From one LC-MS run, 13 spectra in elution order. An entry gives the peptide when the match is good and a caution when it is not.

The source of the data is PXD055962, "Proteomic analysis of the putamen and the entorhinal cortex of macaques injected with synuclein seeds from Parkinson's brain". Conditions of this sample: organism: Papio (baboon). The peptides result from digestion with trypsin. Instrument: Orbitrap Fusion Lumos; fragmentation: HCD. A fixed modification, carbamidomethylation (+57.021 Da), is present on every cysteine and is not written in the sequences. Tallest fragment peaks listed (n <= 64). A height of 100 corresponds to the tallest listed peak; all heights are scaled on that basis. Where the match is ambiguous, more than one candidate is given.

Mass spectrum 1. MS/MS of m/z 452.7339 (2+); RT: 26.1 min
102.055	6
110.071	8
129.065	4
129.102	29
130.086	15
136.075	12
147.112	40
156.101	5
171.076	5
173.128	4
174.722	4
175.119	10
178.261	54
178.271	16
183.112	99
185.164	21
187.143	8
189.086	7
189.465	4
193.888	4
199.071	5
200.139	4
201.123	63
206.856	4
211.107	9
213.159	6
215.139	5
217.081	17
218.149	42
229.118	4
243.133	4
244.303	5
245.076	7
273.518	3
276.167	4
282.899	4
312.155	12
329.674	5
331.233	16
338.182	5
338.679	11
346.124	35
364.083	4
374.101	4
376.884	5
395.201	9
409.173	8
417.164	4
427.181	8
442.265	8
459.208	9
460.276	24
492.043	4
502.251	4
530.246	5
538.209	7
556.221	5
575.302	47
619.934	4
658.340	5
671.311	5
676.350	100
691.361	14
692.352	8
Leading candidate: EVTDEIAK (confidence 99%)
Explained peaks:
102.055	6	a1+
110.071	8	?
129.065	4	?
129.102	29	y1-H2O+
130.086	15	y1-NH3+
136.075	12	?
147.112	40	y1+
156.101	5	?
171.076	5	?
173.128	4	?
174.722	4	?
175.119	10	?
178.261	54	?
178.271	16	?
183.112	99	?
185.164	21	?
187.143	8	?
189.086	7	int TD-CO
189.465	4	?
193.888	4	?
199.071	5	int TD-H2O
200.139	4	y2-H2O+
201.123	63	a2+
206.856	4	?
211.107	9	b2-H2O+
213.159	6	?
215.139	5	int EI-CO
217.081	17	int TD
218.149	42	y2+
229.118	4	b2+
243.133	4	int EI
244.303	5	?
245.076	7	int DE
273.518	3	?
276.167	4	?
282.899	4	?
312.155	12	b3-H2O+
329.674	5	y6-H2O++
331.233	16	y3+
338.182	5	?
338.679	11	y6++
346.124	35	int TDE
364.083	4	?
374.101	4	?
376.884	5	?
395.201	9	?
409.173	8	?
417.164	4	?
427.181	8	b4-H2O+
442.265	8	y4-H2O+
459.208	9	int TDEI
460.276	24	y4+
492.043	4	?
502.251	4	?
530.246	5	?
538.209	7	?
556.221	5	b5-H2O+
575.302	47	y5+
619.934	4	?
658.340	5	y6-H2O+
671.311	5	?
676.350	100	y6+
691.361	14	?
692.352	8	?

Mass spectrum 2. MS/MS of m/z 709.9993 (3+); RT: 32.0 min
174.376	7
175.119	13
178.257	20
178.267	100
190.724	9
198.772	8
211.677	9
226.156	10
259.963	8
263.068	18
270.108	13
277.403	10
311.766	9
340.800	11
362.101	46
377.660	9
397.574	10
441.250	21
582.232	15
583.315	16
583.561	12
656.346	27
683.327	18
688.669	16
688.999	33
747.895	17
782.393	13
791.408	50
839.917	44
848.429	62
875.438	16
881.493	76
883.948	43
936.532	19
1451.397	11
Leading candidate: [Acetyl]-GDM[Oxidation]ANSSIEFHPKPQQQR (confidence 90%)
Explained peaks:
174.376	7	?
175.119	13	y1+
178.257	20	?
178.267	100	?
190.724	9	?
198.772	8	?
211.677	9	?
226.156	10	int PK
259.963	8	?
263.068	18	int DM[Oxidation]
270.108	13	?
277.403	10	?
311.766	9	?
340.800	11	?
362.101	46	b3+
377.660	9	?
397.574	10	?
441.250	21	y7++
582.232	15	?
583.315	16	y9++
583.561	12	?
656.346	27	y5+
683.327	18	?
688.669	16	precursor-CH4SO+++
688.999	33	precursor-CH4SO+++ isotope
747.895	17	y12++
782.393	13	?
791.408	50	y13++
839.917	44	y14-NH3++
848.429	62	y14++
875.438	16	y15-NH3++
881.493	76	y7+
883.948	43	y15++
936.532	19	?
1451.397	11	?

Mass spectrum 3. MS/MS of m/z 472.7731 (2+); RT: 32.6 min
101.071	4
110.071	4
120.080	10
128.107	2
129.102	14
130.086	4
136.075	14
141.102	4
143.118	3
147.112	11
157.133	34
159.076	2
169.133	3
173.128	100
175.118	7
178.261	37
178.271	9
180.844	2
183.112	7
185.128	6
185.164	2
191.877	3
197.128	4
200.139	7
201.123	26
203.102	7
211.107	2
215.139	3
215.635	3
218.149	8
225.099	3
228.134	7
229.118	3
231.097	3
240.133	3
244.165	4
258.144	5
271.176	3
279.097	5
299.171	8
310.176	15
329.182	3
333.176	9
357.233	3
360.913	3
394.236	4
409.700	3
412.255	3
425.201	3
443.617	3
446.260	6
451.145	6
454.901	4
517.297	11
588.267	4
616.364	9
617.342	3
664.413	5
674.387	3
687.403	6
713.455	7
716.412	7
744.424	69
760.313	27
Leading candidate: KEAVAAEVK (confidence 90%)
Explained peaks:
101.071	4	?
110.071	4	?
120.080	10	?
128.107	2	?
129.102	14	y1-H2O+
130.086	4	y1-NH3+
136.075	14	?
141.102	4	?
143.118	3	?
147.112	11	y1+
157.133	34	?
159.076	2	?
169.133	3	?
173.128	100	?
175.118	7	?
178.261	37	?
178.271	9	?
180.844	2	?
183.112	7	?
185.128	6	?
185.164	2	?
191.877	3	?
197.128	4	?
200.139	7	?
201.123	26	?
203.102	7	?
211.107	2	?
215.139	3	?
215.635	3	?
218.149	8	?
225.099	3	?
228.134	7	?
229.118	3	?
231.097	3	?
240.133	3	b2-H2O+
244.165	4	?
258.144	5	b2+
271.176	3	?
279.097	5	?
299.171	8	?
310.176	15	?
329.182	3	b3+
333.176	9	?
357.233	3	?
360.913	3	?
394.236	4	?
409.700	3	?
412.255	3	?
425.201	3	?
443.617	3	?
446.260	6	y4+
451.145	6	?
454.901	4	?
517.297	11	y5+
588.267	4	?
616.364	9	y6+
617.342	3	?
664.413	5	?
674.387	3	?
687.403	6	y7+
713.455	7	?
716.412	7	?
744.424	69	?
760.313	27	?

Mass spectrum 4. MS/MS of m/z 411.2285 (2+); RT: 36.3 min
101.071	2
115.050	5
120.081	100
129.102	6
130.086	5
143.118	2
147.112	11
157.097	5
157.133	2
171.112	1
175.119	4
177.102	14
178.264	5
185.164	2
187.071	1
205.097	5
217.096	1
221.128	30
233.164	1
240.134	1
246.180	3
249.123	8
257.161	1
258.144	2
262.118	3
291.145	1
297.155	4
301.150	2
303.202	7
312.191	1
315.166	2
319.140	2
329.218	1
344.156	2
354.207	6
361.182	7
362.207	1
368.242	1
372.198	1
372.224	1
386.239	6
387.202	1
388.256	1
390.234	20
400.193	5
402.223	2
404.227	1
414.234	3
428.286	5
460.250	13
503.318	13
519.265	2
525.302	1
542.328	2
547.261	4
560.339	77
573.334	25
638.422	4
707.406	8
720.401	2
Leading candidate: GGFGLSGVK (confidence 99%)
Explained peaks:
101.071	2	?
115.050	5	b2+
120.081	100	imm. F
129.102	6	y1-H2O+
130.086	5	y1-NH3+
143.118	2	int GL-CO
147.112	11	y1+
157.097	5	int GV
157.133	2	?
171.112	1	int GL
175.119	4	?
177.102	14	int GF-CO
178.264	5	?
185.164	2	?
187.071	1	?
205.097	5	int GF
217.096	1	?
221.128	30	?
233.164	1	?
240.134	1	int GLS-H2O
246.180	3	y2+
249.123	8	?
257.161	1	?
258.144	2	int GLS
262.118	3	b3+
291.145	1	a4+
297.155	4	?
301.150	2	?
303.202	7	y3+
312.191	1	?
315.166	2	int GLSG
319.140	2	b4+
329.218	1	?
344.156	2	?
354.207	6	y7++
361.182	7	?
362.207	1	?
368.242	1	?
372.198	1	?
372.224	1	y4-H2O+
386.239	6	?
387.202	1	?
388.256	1	?
390.234	20	y4+
400.193	5	?
402.223	2	precursor-H2O++
404.227	1	?
414.234	3	?
428.286	5	?
460.250	13	?
503.318	13	y5+
519.265	2	?
525.302	1	?
542.328	2	y6-H2O+
547.261	4	?
560.339	77	y6+
573.334	25	?
638.422	4	?
707.406	8	y7+
720.401	2	?

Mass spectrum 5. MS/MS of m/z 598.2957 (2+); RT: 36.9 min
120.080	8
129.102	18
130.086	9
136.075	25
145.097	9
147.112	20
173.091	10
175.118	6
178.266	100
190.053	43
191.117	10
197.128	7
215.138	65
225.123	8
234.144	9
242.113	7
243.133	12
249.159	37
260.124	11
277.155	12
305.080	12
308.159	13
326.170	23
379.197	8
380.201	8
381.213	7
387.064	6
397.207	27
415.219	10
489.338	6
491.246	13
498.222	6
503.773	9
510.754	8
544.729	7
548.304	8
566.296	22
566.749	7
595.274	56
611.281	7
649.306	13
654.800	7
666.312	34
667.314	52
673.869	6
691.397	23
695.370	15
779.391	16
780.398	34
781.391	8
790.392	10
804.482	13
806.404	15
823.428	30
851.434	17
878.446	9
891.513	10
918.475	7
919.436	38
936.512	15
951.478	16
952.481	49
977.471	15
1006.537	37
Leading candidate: [Acetyl]-M[Oxidation]DSLSDTLKK (confidence 99%)
Explained peaks:
120.080	8	?
129.102	18	y1-H2O+
130.086	9	y1-NH3+
136.075	25	?
145.097	9	?
147.112	20	y1+
173.091	10	?
175.118	6	?
178.266	100	?
190.053	43	b1+
191.117	10	?
197.128	7	?
215.138	65	?
225.123	8	?
234.144	9	?
242.113	7	?
243.133	12	?
249.159	37	?
260.124	11	?
277.155	12	?
305.080	12	b2+
308.159	13	?
326.170	23	?
379.197	8	?
380.201	8	?
381.213	7	?
387.064	6	?
397.207	27	?
415.219	10	?
489.338	6	y4+
491.246	13	?
498.222	6	?
503.773	9	y9++
510.754	8	?
544.729	7	?
548.304	8	?
566.296	22	precursor-CH4SO++
566.749	7	?
595.274	56	?
611.281	7	?
649.306	13	?
654.800	7	?
666.312	34	?
667.314	52	?
673.869	6	?
691.397	23	y6+
695.370	15	?
779.391	16	?
780.398	34	?
781.391	8	?
790.392	10	?
804.482	13	y7+
806.404	15	?
823.428	30	?
851.434	17	?
878.446	9	?
891.513	10	y8+
918.475	7	?
919.436	38	?
936.512	15	?
951.478	16	?
952.481	49	?
977.471	15	?
1006.537	37	y9+
Looks chimeric with: TGTLQFNTVSK (2+, m/z 598.32): y2+ 234.144, b3+ 260.124, y5+ 548.304, y6+ 695.370, y7+ 823.428, y8+ 936.512

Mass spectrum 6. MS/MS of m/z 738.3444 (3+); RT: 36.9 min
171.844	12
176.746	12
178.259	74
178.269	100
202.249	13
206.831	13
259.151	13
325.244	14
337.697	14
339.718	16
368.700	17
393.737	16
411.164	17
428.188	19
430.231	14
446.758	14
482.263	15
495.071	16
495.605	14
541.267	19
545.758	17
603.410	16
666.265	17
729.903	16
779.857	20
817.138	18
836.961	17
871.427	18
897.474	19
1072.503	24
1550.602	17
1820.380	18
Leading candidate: NAQNINPSSSQNSQNFATYK (confidence 90%)
Explained peaks:
171.844	12	?
176.746	12	?
178.259	74	?
178.269	100	?
202.249	13	?
206.831	13	?
259.151	13	?
325.244	14	?
337.697	14	?
339.718	16	?
368.700	17	?
393.737	16	?
411.164	17	b4-NH3+
428.188	19	b4+
430.231	14	?
446.758	14	?
482.263	15	y4+
495.071	16	?
495.605	14	?
541.267	19	b5+
545.758	17	?
603.410	16	?
666.265	17	?
729.903	16	?
779.857	20	y14++
817.138	18	?
836.961	17	?
871.427	18	y7+
897.474	19	?
1072.503	24	y9+
1550.602	17	?
1820.380	18	?

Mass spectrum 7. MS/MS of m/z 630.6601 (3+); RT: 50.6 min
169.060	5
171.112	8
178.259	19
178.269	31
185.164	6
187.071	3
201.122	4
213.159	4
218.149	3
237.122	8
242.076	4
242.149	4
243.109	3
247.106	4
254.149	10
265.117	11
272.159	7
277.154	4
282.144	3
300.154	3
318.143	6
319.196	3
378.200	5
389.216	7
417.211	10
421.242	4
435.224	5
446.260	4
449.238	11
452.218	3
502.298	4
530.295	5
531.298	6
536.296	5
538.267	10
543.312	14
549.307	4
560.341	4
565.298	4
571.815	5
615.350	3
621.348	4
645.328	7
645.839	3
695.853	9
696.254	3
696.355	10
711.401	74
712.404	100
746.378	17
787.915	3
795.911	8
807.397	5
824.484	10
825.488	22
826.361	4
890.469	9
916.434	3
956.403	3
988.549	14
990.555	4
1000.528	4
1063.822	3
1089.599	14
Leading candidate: EGIVTTTEQEVKEDIAK (confidence 90%)
Explained peaks:
169.060	5	b2-H2O+
171.112	8	?
178.259	19	?
178.269	31	?
185.164	6	?
187.071	3	b2+
201.122	4	y2-NH3+
213.159	4	?
218.149	3	y2+
237.122	8	?
242.076	4	?
242.149	4	?
243.109	3	?
247.106	4	?
254.149	10	?
265.117	11	?
272.159	7	a3+
277.154	4	?
282.144	3	b3-H2O+
300.154	3	b3+
318.143	6	?
319.196	3	?
378.200	5	?
389.216	7	?
417.211	10	?
421.242	4	?
435.224	5	?
446.260	4	y4+
449.238	11	?
452.218	3	?
502.298	4	?
530.295	5	?
531.298	6	?
536.296	5	?
538.267	10	?
543.312	14	?
549.307	4	?
560.341	4	?
565.298	4	?
571.815	5	?
615.350	3	?
621.348	4	?
645.328	7	y11++
645.839	3	?
695.853	9	y12++
696.254	3	?
696.355	10	y12++ isotope
711.401	74	?
712.404	100	?
746.378	17	y13++
787.915	3	?
795.911	8	y14++
807.397	5	?
824.484	10	?
825.488	22	?
826.361	4	?
890.469	9	?
916.434	3	?
956.403	3	?
988.549	14	?
990.555	4	?
1000.528	4	?
1063.822	3	?
1089.599	14	?
Looks chimeric with: VATYLPAPEGLK (2+, m/z 629.85): b2+ 171.112, b4+ 435.224, y5+ 543.312, y7+ 711.401, y8+ 824.484

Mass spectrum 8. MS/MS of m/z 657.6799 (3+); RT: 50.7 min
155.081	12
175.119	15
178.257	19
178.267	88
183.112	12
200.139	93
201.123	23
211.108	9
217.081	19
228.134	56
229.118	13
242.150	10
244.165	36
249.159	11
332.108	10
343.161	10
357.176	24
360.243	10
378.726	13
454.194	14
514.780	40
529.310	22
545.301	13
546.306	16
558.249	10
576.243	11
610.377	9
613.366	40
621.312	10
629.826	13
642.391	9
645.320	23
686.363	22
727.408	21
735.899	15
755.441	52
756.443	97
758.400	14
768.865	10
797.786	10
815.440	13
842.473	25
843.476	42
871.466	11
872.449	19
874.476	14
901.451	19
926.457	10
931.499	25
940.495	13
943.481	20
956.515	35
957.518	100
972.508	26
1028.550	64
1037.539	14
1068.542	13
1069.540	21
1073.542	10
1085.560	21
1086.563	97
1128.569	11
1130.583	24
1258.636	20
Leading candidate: KSQSVDINAPGFNPLAGAGK (confidence 90%)
Explained peaks:
155.081	12	?
175.119	15	?
178.257	19	?
178.267	88	?
183.112	12	?
200.139	93	?
201.123	23	?
211.108	9	?
217.081	19	?
228.134	56	?
229.118	13	?
242.150	10	?
244.165	36	?
249.159	11	?
332.108	10	?
343.161	10	?
357.176	24	?
360.243	10	?
378.726	13	?
454.194	14	?
514.780	40	y11++
529.310	22	?
545.301	13	?
546.306	16	?
558.249	10	?
576.243	11	?
610.377	9	?
613.366	40	y7+
621.312	10	?
629.826	13	?
642.391	9	?
645.320	23	b6+
686.363	22	?
727.408	21	y8+
735.899	15	?
755.441	52	?
756.443	97	?
758.400	14	b7+
768.865	10	?
797.786	10	?
815.440	13	?
842.473	25	?
843.476	42	?
871.466	11	?
872.449	19	b8+
874.476	14	y9+
901.451	19	?
926.457	10	b9-NH3+
931.499	25	y10+
940.495	13	?
943.481	20	b9+
956.515	35	?
957.518	100	?
972.508	26	?
1028.550	64	y11+
1037.539	14	?
1068.542	13	?
1069.540	21	?
1073.542	10	?
1085.560	21	?
1086.563	97	?
1128.569	11	?
1130.583	24	?
1258.636	20	?
Looks chimeric with: NLENSPLGEALR (2+, m/z 656.85): y1+ 175.119, b2+ 228.134, b3+ 357.176, y5+ 545.301, b5+ 558.249, y7+ 755.441, y8+ 842.473, y9+ 956.515, y10+ 1085.560

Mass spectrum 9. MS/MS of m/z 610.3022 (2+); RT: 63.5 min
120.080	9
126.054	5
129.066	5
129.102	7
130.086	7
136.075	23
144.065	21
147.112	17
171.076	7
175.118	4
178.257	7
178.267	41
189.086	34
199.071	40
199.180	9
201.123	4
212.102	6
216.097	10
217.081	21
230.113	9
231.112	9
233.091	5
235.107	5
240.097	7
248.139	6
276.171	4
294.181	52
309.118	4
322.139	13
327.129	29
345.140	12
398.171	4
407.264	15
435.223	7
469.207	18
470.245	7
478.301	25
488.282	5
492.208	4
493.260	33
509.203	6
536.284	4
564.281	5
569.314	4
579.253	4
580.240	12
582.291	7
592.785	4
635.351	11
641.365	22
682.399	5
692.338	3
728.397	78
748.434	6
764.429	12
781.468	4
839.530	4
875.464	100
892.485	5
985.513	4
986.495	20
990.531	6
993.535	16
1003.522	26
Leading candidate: DTQFSYAIFK (confidence 99%)
Explained peaks:
120.080	9	imm. F
126.054	5	?
129.066	5	?
129.102	7	y1-H2O+
130.086	7	y1-NH3+
136.075	23	imm. Y
144.065	21	?
147.112	17	y1+
171.076	7	?
175.118	4	?
178.257	7	?
178.267	41	?
189.086	34	a2+
199.071	40	b2-H2O+
199.180	9	?
201.123	4	?
212.102	6	int TQ-H2O
216.097	10	?
217.081	21	b2+
230.113	9	int TQ
231.112	9	?
233.091	5	?
235.107	5	int FS
240.097	7	?
248.139	6	?
276.171	4	y2-H2O+
294.181	52	y2+
309.118	4	?
322.139	13	int SYA
327.129	29	b3-H2O+
345.140	12	b3+
398.171	4	int FSY
407.264	15	y3+
435.223	7	int SYAI
469.207	18	int FSYA
470.245	7	?
478.301	25	y4+
488.282	5	?
492.208	4	b4+
493.260	33	y8-H2O++
509.203	6	?
536.284	4	?
564.281	5	?
569.314	4	?
579.253	4	?
580.240	12	?
582.291	7	?
592.785	4	?
635.351	11	?
641.365	22	y5+
682.399	5	?
692.338	3	?
728.397	78	y6+
748.434	6	?
764.429	12	?
781.468	4	?
839.530	4	?
875.464	100	y7+
892.485	5	?
985.513	4	y8-H2O+
986.495	20	y8-NH3+
990.531	6	?
993.535	16	?
1003.522	26	y8+
Looks chimeric with: LITQYLAELR (2+, m/z 610.36): y1+ 175.118, y4+ 488.282, y6+ 764.429, y7+ 892.485, y8+ 993.535

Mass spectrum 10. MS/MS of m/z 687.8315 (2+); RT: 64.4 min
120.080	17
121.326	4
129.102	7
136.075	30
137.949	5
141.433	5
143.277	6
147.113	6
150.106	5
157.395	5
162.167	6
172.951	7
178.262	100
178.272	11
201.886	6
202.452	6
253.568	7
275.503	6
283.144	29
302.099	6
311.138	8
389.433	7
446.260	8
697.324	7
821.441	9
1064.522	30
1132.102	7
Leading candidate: YFNEFLDGELK (confidence 90%)
Explained peaks:
120.080	17	imm. F
121.326	4	?
129.102	7	y1-H2O+
136.075	30	imm. Y
137.949	5	?
141.433	5	?
143.277	6	?
147.113	6	y1+
150.106	5	?
157.395	5	?
162.167	6	?
172.951	7	?
178.262	100	?
178.272	11	?
201.886	6	?
202.452	6	?
253.568	7	?
275.503	6	?
283.144	29	a2+
302.099	6	int DGE
311.138	8	b2+
389.433	7	?
446.260	8	y4+
697.324	7	?
821.441	9	y7+
1064.522	30	y9+
1132.102	7	?

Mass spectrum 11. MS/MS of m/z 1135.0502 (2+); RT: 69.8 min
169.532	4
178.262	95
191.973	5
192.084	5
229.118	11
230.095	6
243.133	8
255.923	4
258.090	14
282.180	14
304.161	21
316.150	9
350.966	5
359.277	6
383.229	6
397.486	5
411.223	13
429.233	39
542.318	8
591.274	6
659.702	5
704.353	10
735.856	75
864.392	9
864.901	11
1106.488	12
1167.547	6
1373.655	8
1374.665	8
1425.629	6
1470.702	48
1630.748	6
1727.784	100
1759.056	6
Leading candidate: LSVEIPCPPAVSEADLATDER (confidence 90%)
Explained peaks:
169.532	4	?
178.262	95	?
191.973	5	?
192.084	5	?
229.118	11	int VE
230.095	6	int PC-CO
243.133	8	int EI
255.923	4	?
258.090	14	int PC
282.180	14	b3-H2O+
304.161	21	y2+
316.150	9	int SVE
350.966	5	?
359.277	6	?
383.229	6	?
397.486	5	?
411.223	13	b4-H2O+
429.233	39	b4+
542.318	8	b5+
591.274	6	y5+
659.702	5	?
704.353	10	y6+
735.856	75	y14++
864.392	9	y16++
864.901	11	y16++ isotope
1106.488	12	y10+
1167.547	6	?
1373.655	8	y13+
1374.665	8	y13+ isotope
1425.629	6	?
1470.702	48	y14+
1630.748	6	y15+
1727.784	100	y16+
1759.056	6	?

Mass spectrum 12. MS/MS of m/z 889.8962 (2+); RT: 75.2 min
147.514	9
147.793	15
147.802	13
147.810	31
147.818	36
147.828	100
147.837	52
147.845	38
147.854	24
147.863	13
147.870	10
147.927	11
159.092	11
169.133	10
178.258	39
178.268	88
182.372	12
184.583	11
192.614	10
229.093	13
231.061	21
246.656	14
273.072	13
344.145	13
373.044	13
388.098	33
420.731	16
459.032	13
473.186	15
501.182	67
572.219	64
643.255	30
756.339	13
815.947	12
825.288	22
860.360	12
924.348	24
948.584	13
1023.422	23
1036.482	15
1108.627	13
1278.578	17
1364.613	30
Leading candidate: NNWNDVDDFNWLAR (confidence 60%)
Explained peaks:
147.514	9	?
147.793	15	?
147.802	13	?
147.810	31	?
147.818	36	?
147.828	100	?
147.837	52	?
147.845	38	?
147.854	24	?
147.863	13	?
147.870	10	?
147.927	11	?
159.092	11	imm. W
169.133	10	?
178.258	39	?
178.268	88	?
182.372	12	?
184.583	11	?
192.614	10	?
229.093	13	b2+
231.061	21	?
246.656	14	?
273.072	13	?
344.145	13	?
373.044	13	?
388.098	33	?
420.731	16	?
459.032	13	?
473.186	15	?
501.182	67	?
572.219	64	?
643.255	30	?
756.339	13	?
815.947	12	?
825.288	22	?
860.360	12	?
924.348	24	?
948.584	13	?
1023.422	23	?
1036.482	15	y8+
1108.627	13	?
1278.578	17	?
1364.613	30	y11+

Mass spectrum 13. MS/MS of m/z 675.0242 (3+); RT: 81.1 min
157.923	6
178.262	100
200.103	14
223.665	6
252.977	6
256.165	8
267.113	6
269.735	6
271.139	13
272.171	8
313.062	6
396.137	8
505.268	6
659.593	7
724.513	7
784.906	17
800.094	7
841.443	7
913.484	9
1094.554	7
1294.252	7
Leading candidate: AQAALVEFVEDVSHAAIPR (confidence 90%)
Explained peaks:
157.923	6	?
178.262	100	?
200.103	14	b2+
223.665	6	?
252.977	6	?
256.165	8	int AAL
267.113	6	?
269.735	6	?
271.139	13	b3+
272.171	8	y2+
313.062	6	?
396.137	8	?
505.268	6	?
659.593	7	?
724.513	7	?
784.906	17	y14++
800.094	7	?
841.443	7	y15++
913.484	9	?
1094.554	7	y10+
1294.252	7	?